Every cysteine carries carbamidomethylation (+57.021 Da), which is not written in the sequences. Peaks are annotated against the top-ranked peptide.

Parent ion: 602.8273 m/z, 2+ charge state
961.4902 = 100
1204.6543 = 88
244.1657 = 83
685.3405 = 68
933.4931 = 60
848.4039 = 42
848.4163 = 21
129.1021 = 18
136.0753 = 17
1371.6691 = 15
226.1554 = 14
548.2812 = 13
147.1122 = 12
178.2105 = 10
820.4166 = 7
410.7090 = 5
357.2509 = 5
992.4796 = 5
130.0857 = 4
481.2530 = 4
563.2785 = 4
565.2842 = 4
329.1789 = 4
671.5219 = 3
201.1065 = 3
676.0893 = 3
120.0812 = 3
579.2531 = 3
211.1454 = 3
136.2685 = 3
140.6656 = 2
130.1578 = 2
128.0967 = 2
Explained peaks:
y1 +K 147.1122
y2 +P 244.1657
y3 +L 357.2509
b4 548.2812
b5 +H 685.3405
b6 +Y 848.4039
b7 +L 961.4902
b7++ 481.2530
y1-H2O 129.1021
y1-NH3 130.0857
y2-H2O 226.1554
a7 933.4931
precursor 1204.6543
internal-LP 211.1454
Y immonium 136.0753
Peptide: RDYLHYLPK
Match confidence: very strong
Bond coverage: 5 of 8
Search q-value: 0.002
Residues whose order the peaks leave open: R1-L4

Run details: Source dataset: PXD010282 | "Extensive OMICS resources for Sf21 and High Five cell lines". Species listed for the study: Spodoptera frugiperda and Trichoplusia ni. Recorded for this sample: strain: High Five; material: cells; extract: tryptic peptides, high pH reversed-phase prefractionated; method: MaxQuant Andromeda peak list, HCD FTMS. The protease used was trypsin. The peak lists were processed by MaxQuant, which moves fragments of known charge to their 1+ m/z.